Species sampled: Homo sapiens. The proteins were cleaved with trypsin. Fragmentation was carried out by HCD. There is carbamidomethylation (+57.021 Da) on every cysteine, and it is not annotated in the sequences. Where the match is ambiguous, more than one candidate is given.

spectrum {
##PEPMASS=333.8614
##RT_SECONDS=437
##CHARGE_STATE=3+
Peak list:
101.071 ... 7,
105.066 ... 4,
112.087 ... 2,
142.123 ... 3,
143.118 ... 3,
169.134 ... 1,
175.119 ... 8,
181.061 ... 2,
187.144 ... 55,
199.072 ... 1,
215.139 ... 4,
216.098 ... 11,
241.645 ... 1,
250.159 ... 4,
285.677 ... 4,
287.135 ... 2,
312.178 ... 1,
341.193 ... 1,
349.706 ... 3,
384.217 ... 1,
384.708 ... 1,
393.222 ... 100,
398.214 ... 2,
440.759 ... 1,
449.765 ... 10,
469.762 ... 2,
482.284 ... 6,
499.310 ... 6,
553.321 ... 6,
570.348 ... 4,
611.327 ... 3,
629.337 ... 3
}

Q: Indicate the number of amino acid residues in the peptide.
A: Residues: 9.

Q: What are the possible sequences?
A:
1. TISQAPARR [99%]

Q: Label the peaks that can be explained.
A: y1 = 175.119, y4 = 499.310, y4^2+ = 250.159, y5 = 570.348, y5^2+ = 285.677, y6^2+ = 349.706, y7^2+ = 393.222, y8^2+ = 449.765, b2 = 215.139, y4-NH3 = 482.284, y4-NH3^2+ = 241.645, y5-NH3 = 553.321, y6-NH3^2+ = 341.193, y7-H2O^2+ = 384.217, y7-NH3^2+ = 384.708, y8-H2O^2+ = 440.759, a2 = 187.144, internal SQ = 216.098, internal SQA = 287.135, Imm-Q = 101.071, Imm-R-NH3 = 112.087